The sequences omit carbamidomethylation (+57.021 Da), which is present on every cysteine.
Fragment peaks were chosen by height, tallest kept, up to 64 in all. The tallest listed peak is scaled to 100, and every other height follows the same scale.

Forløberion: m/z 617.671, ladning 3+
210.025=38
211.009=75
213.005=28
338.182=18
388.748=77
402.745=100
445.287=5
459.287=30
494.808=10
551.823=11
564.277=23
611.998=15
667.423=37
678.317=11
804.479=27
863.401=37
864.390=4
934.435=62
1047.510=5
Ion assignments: {"y2 +YR": 338.18, "y4 +PE": 564.28, "y5 +N": 678.32, "y7 +NA": 863.40, "y8 +A": 934.44, "y9 +L": 1047.51, "b6": 667.42, "b7 +H": 804.48, "b7^2": 402.75, "b8^2 +L": 459.29, "b9^2 +A": 494.81, "b10^2 +N": 551.82, "p-NH3^3": 612.00}
Call: IRQVIGHLANANPEYR - 99%
Modified residues: none
Calculated monoisotopic mass: 1849.9911 Da
Intensity explained: 63%
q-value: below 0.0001
Protein match: ATP synthase gamma chain (atpG, Q88BX3)
Taxon: Pseudomonas putida
Observed mass: 1849.991 Da
Order not fixed by the main ion series: I1-G6, P13-E14, Y15-R16

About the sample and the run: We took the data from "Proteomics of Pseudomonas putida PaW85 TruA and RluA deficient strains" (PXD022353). Sample species: Pseudomonas putida KT2440. Experimental condition: strain: PaW85 (KT2440 isogenic); material: whole cells; genotype: wild type; medium: M9 glucose + casamino acids; time: mid-log phase. Protein digestion was performed with trypsin. What were the spectra measured on? LTQ Orbitrap XL.